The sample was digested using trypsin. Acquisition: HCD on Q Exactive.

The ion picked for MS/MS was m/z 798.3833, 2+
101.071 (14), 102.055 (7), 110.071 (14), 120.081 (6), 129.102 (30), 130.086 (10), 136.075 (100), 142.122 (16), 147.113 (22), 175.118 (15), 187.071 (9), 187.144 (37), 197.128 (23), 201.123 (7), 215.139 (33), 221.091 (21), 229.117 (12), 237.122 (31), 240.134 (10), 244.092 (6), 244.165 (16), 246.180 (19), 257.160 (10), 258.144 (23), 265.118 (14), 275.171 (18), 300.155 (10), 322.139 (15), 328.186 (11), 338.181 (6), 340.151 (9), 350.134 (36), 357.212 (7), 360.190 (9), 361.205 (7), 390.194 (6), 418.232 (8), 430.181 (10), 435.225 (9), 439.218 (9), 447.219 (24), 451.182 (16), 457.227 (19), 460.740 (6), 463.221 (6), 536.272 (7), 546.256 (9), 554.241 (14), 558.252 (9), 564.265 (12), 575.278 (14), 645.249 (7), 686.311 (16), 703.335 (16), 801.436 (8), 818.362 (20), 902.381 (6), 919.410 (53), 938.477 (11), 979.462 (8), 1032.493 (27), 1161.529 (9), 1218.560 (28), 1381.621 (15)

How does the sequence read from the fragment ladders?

The 2+ precursor ion, m/z 798.3833, has neutral mass 1594.752 Da.

The y-ion series, read from the C-terminus, with a start of 19.018 (water plus a proton):
y1 147.113: +128.095 = K
y2 275.171: +128.058 = Q
y3 390.194: +115.023 = a mass that would fit D
y4 447.219: +57.025 = G
y5 575.278: +128.059 = Q
y6 703.335: +128.057 = Q
y7 818.362: +115.027 = D
y8 919.410: +101.048 = T
y9 1032.493: +113.083 = L/I
y10 1161.529: +129.036 = E
y11 1218.560: +57.031 = G
y12 1381.621: +163.061 = Y
MH+ exceeds the last y ion by 214.14, corresponding to perhaps L/I + T (order unknown)

Series: b; read from: N-terminus; start: a proton (1.007):
b2 215.139: +214.132 = perhaps L/I + T (order unknown)
b4 435.225: +220.086 = perhaps G + Y (order unknown)
b5 564.265: +129.040 = E

Together the steps give [214.132 Da]YGELTDQQG[115.023 Da]QK, with each open stretch written as its mass. Read L as L or I.

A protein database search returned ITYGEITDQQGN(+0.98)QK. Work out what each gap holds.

Gap 214.132 -> IT (214.132)
Gap 115.023 -> N(+0.98) (115.027)
Whole peptide: calculated 1594.747 Da, measured 1594.752.

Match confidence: very strong
Identified fragments: 147.11 y1; 275.17 y2; 390.19 y3; 447.22 y4; 575.28 y5; 703.34 y6; 818.36 y7; 919.41 y8; 1032.49 y9; 1161.53 y10; 1218.56 y11; 1381.62 y12; 215.14 b2; 435.23 b4; 564.27 b5; 129.10 y1-H2O; 130.09 y1-NH3; 257.16 y2-H2O; 258.14 y2-NH3; 558.25 y5-NH3; 686.31 y6-NH3; 902.38 y8-NH3; 197.13 b2-H2O; 360.19 b3-H2O; 546.26 b5-H2O; 187.14 a2; 536.27 a5; 187.07 int GE; 221.09 int YG; 237.12 int TY-CO; 244.09 int DQ; 265.12 int TY; 300.16 int GEI; 322.14 int TYG; 350.13 int YGE; 451.18 int TYGE; 463.22 int YGEI; 101.07 immonium Q; 102.06 immonium E; 136.08 immonium Y